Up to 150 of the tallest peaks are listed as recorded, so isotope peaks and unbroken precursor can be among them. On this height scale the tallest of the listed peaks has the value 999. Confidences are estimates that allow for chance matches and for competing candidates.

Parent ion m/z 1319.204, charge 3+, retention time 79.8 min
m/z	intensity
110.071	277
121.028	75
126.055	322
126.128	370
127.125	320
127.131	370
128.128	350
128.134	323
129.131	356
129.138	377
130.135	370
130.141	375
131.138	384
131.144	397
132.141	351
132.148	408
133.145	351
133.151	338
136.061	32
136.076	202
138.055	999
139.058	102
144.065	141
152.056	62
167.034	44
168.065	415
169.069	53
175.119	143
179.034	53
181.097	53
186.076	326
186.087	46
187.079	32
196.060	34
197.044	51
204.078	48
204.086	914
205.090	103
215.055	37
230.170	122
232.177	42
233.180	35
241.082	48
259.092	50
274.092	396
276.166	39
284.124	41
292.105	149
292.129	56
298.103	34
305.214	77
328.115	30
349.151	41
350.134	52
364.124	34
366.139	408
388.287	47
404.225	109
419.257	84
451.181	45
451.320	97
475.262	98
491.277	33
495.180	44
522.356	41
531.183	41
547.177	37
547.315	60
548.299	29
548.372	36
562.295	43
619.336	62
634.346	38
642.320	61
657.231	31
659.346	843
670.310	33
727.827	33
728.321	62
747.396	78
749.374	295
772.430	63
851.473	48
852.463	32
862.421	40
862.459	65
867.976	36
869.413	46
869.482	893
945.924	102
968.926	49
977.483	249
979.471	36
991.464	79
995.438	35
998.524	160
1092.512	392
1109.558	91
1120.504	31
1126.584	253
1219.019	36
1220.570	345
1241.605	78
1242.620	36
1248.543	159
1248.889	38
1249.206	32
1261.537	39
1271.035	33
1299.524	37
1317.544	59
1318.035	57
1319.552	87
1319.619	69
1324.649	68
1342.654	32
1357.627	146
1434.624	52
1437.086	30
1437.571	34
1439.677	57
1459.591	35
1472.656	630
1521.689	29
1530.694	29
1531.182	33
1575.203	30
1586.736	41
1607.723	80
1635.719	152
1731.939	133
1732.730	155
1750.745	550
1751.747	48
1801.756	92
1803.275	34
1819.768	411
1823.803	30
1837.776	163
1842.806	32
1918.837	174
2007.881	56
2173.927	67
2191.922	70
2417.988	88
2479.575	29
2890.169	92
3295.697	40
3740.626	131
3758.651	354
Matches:
1) (tmtpro)-NQSDLDDQHDYDSVAS(ph)DEDT(ph)DQEPLPSAGATR - 0.99
Intensity explained: 61% | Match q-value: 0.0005 | Order not shown by the fragments: S16-T20, G29-A30
What each peak is: 110.071: imm(H) | 126.128: reporter ion | 127.125: reporter ion | 127.131: reporter ion | 128.128: reporter ion | 128.134: reporter ion | 129.131: reporter ion | 129.138: reporter ion | 130.135: reporter ion | 130.141: reporter ion | 131.138: reporter ion | 131.144: reporter ion | 132.141: reporter ion | 132.148: reporter ion | 133.145: reporter ion | 133.151: reporter ion | 136.076: imm(Y) | 175.119: y1 | 276.166: y2 | 305.214: tag ion | 404.225: y4 | 419.257: b1 | 475.262: y5 | 531.183: internal HDYD | 547.315: b2 | 562.295: y6 | 634.346: b3 | 642.320: y7-NH3 | 659.346: y7 | 670.310: b9-H2O(2+) | 727.827: b10-H2O(2+) | 728.321: b10-NH3(2+) | 749.374: b4 | 772.430: y8 | 851.473: y9-H2O | 852.463: y9-NH3 | 862.459: b5 | 869.482: y9 | 968.926: b14(2+) | 977.483: b6 | 995.438: b15-H2O(2+) | 998.524: y10 | 1092.512: b7 | 1109.558: y11-NH3 | 1126.584: y11 | 1220.570: b8 | 1241.605: y12 | 1324.649: y13-H3PO4 | 1357.627: b9 | 1439.677: y14-H3PO4 | 1472.656: b10 | 1607.723: a11 | 1635.719: b11 | 1732.730: b12-H2O | 1750.745: b12 | 1751.747: b12 13C | 1819.768: b13-H2O | 1837.776: b13 | 1918.837: b14-H2O | 2007.881: b15 | 2191.922: b17-H3PO4

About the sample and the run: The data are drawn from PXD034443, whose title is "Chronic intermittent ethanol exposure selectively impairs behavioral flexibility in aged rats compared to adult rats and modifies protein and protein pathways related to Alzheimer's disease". Sample from Rattus norvegicus. The sample: material: hippocampus; time: aged (70 weeks old at start); extract: phosphopeptide enrichment; tmt mix: ethanol gavage and water gavage rats; fraction: 11. The digesting enzyme was trypsin. Recorded on Q Exactive HF.